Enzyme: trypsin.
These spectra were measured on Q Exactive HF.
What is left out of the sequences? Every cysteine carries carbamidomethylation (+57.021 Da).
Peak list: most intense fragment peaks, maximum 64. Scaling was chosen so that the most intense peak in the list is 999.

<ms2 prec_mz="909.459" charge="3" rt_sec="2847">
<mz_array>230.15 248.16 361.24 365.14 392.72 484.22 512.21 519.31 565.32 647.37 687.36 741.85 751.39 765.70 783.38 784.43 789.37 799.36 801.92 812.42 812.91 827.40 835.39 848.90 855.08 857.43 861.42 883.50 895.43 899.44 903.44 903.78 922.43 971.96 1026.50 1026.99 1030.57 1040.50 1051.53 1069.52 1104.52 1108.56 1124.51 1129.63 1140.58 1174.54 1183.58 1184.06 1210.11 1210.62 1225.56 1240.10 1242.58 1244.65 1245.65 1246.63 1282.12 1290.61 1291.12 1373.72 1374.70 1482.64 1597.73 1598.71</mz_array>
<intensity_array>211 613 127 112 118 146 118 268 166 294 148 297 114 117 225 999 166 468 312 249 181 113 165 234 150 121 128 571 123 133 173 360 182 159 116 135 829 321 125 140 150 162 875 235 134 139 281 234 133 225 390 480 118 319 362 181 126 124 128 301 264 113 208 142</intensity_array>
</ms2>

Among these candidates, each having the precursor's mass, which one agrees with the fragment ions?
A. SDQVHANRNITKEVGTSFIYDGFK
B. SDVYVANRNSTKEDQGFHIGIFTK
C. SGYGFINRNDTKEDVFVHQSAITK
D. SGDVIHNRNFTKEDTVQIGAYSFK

Option: C; peptide: SGYGFINRNDTKEDVFVHQSAITK. Matched b and y ions: 1 for A, 3 for B, 32 for C and 1 for D.

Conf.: 0.99
Assignments:
| m/z | ion |
|---|---|
| 248.16 | y2 |
| 361.24 | y3 |
| 519.31 | y5 |
| 647.37 | y6 |
| 784.43 | y7 |
| 392.72 | y7^2 |
| 883.50 | y8 |
| 1030.57 | y9 |
| 1129.63 | y10 |
| 565.32 | y10^2 |
| 1244.65 | y11 |
| 1373.72 | y12 |
| 687.36 | y12^2 |
| 751.39 | y13^2 |
| 801.92 | y14^2 |
| 1051.53 | y18^2 |
| 1210.11 | y21^2 |
| 365.14 | b4 |
| 512.21 | b5 |
| 895.43 | b8 |
| 1124.51 | b10 |
| 1225.56 | b11 |
| 741.85 | b13^2 |
| 1597.73 | b14 |
| 799.36 | b14^2 |
| 848.90 | b15^2 |
| 922.43 | b16^2 |
| 971.96 | b17^2 |
| 1040.50 | b18^2 |
| 1104.52 | b19^2 |
| 1240.10 | b22^2 |
| 1290.61 | b23^2 |
| 230.15 | y2-H2O |
| 1174.54 | b21-H2O^2 |
| 1282.12 | b23-NH3^2 |
| 484.22 | a5 |
| 903.44 | prec-H2O^3 |
| 903.78 | prec-NH3^3 |
| 1210.62 | y21^2 M+1 |
| 1245.65 | y11 M+1 |